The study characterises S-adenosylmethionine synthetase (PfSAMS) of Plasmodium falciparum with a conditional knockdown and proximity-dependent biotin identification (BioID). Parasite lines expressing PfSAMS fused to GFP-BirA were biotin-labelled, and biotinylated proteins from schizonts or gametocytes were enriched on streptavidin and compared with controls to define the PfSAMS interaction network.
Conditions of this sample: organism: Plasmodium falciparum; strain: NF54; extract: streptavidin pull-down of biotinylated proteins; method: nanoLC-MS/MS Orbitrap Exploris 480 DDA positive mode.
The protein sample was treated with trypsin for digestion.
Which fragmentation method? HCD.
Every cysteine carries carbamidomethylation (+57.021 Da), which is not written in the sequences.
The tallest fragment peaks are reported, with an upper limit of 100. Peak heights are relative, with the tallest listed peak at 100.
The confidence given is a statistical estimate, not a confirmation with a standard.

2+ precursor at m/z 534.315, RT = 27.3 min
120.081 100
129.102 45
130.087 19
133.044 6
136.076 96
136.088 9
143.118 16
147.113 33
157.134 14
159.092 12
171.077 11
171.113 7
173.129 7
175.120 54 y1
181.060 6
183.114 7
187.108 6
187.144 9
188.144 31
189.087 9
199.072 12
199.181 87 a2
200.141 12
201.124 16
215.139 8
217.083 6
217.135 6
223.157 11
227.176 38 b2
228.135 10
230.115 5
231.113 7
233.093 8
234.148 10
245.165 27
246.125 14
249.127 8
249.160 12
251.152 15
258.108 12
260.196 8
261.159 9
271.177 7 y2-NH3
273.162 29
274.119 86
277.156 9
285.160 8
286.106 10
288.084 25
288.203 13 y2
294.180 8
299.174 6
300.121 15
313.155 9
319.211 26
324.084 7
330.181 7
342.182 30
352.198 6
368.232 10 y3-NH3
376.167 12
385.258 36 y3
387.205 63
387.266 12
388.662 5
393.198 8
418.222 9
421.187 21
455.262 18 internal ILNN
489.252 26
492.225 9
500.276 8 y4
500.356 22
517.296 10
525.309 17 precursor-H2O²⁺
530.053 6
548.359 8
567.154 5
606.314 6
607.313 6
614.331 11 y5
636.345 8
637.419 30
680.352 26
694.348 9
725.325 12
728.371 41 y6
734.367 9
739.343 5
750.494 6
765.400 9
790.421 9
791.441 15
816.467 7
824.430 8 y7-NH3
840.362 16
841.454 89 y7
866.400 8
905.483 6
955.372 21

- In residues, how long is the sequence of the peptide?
  It has 9 residues.

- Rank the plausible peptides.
  * LILNNDPIR (prob. 0.99)

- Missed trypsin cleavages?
  No site was missed.